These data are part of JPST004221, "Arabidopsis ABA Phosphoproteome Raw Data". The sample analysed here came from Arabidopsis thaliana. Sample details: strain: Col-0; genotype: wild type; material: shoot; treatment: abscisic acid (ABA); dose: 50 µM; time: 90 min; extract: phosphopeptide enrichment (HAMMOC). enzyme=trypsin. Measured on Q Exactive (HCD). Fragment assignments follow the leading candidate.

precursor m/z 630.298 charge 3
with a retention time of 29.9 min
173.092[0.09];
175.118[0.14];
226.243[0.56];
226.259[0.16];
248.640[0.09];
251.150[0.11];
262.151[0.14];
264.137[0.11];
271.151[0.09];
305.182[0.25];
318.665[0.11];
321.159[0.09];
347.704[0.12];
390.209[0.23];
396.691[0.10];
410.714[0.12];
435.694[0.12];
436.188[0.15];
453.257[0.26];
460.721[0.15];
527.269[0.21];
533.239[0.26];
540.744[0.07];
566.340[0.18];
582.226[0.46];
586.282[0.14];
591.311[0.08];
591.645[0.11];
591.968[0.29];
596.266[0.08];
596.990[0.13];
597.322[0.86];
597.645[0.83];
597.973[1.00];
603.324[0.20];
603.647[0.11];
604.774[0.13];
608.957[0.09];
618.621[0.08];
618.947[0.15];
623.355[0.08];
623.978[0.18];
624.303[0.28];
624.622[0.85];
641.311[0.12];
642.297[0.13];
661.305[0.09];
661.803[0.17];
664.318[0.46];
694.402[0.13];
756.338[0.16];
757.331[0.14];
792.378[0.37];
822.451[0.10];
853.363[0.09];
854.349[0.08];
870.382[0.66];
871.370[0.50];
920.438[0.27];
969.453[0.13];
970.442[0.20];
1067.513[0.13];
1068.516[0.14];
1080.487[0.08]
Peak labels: 175.118 is y1 +R; 262.151 is y2 +S; 390.209 is y3 +Q; 527.269 is y4 +H; 264.137 is y4(2+); 641.311 is y5 +N; 321.159 is y5(2+); 756.338 is y6 +D; 870.382 is y7 +N; 435.694 is y7(2+); 969.453 is y8 +V; 271.151 is b2 +NR; 664.318 is b5 +S(+79.97)LI; 792.378 is b6 +Q; 396.691 is b6(2+); 920.438 is b7 +Q; 460.721 is b7(2+); 853.363 is y7-NH3; 1080.487 is y9-NH3; 540.744 is y9-NH3(2+); 604.774 is y10-NH3(2+); 453.257 is b4-H3PO4; 566.340 is b5-H3PO4; 694.402 is b6-H3PO4; 347.704 is b6-H3PO4(2+); 822.451 is b7-H3PO4; 624.622 is p-NH3(3+)
Best candidate: NRS(+79.97)LIQQVNDNHQSR (0.99)
Backbone bonds with an ion: 11 of 14
Neutral mass: 1887.872 Da